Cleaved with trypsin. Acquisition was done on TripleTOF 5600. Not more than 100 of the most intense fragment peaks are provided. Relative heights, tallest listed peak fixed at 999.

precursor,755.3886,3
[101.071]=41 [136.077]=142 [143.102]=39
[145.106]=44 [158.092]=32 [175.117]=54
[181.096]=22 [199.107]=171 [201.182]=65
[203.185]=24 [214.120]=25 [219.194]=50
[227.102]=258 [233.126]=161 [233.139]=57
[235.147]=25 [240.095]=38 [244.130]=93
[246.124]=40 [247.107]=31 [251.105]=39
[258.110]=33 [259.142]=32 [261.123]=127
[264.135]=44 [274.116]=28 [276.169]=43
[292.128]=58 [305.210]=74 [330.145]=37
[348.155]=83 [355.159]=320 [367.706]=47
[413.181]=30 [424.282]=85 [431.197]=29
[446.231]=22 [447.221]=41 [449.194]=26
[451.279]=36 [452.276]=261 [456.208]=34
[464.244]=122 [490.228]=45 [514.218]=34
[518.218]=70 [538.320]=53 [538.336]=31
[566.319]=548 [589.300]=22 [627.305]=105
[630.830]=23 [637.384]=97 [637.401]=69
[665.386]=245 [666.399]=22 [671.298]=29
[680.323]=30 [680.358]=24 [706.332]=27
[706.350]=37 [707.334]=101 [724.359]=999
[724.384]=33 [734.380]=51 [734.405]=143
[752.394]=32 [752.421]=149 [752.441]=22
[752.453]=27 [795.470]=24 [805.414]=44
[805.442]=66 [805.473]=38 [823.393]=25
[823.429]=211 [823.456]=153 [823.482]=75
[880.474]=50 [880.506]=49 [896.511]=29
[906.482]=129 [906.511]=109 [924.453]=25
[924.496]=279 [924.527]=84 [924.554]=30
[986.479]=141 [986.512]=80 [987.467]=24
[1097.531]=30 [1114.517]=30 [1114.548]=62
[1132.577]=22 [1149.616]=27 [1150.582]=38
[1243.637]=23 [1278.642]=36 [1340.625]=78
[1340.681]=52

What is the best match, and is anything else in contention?
[+304.2054]-FNVSATPEQYVPYSTTR
Estimated confidence: 0.99

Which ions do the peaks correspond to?
724.359 → y6
566.319 → b2
355.159 → internal PEQ
924.496 → b6
452.276 → b1
227.102 → internal PE
665.386 → b3
823.429 → y7
199.107 → internal TP
233.126 → internal PY-CO
823.456 → b5
752.421 → b4
734.405 → b4-H2O
136.077 → immonium Y
986.479 → y8
261.123 → internal PY
464.244 → y4
906.511 → b6-H2O
627.305 → y5
707.334 → y6-NH3
424.282 → a1
348.155 → internal PYS
1340.625 → y11
305.210 → intact tag
518.218 → internal PEQY
637.401 → a3
805.442 → b5-H2O
1114.548 → y9
292.128 → internal QY
175.117 → y1
805.414 → y7-H2O
276.169 → y2
447.221 → y4-NH3
101.071 → immonium Q
1150.582 → b8
706.350 → y6-H2O
1278.642 → b9
456.208 → internal TPEQ
158.092 → y1-NH3
259.142 → y2-NH3
538.336 → a2
1097.531 → y9-NH3
896.511 → a6
181.096 → internal TP-H2O
1132.577 → b8-H2O
446.231 → y4-H2O

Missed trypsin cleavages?
No site was missed.